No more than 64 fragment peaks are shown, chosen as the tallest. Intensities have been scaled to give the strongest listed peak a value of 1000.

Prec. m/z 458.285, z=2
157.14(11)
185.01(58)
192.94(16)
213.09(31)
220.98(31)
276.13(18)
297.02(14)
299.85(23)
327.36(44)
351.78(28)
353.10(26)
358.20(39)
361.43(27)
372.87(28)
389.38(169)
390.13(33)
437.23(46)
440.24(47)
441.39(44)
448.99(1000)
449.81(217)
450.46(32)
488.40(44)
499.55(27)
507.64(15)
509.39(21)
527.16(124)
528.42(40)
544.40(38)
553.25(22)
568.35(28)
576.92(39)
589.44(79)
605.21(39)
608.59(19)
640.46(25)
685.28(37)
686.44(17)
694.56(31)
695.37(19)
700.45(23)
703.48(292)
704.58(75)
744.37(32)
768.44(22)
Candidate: VLNTVLTR [99%]
Calculated monoisotopic mass: 914.5549 Da
Explained intensity: 62%
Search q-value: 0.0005
From protein: 3'-5' exoribonuclease HELZ2 (HELZ2, Q9BYK8)
Location: 1144-1151
Species: Homo sapiens
Neutral mass: 914.555 Da
Stretches of unproven order: V1-L2, T7-R8
Peak labels: 389.38 is y3 | 488.40 is y4 | 589.44 is y5 | 703.48 is y6 | 213.09 is b2 | 327.36 is b3 | 527.16 is b5 | 640.46 is b6 | 509.39 is b5-H2O | 448.99 is precursor-H2O²⁺ | 704.58 is y6+i

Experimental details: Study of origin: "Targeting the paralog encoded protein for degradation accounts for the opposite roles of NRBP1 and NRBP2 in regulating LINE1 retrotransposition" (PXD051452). The sample was taken from Homo sapiens. Sample details: strain: MCF-7; material: cells; extract: immunoprecipitate, in-gel trypsin digest. The proteins were cleaved with trypsin. The fragment scans are low resolution (about ±0.5 m/z).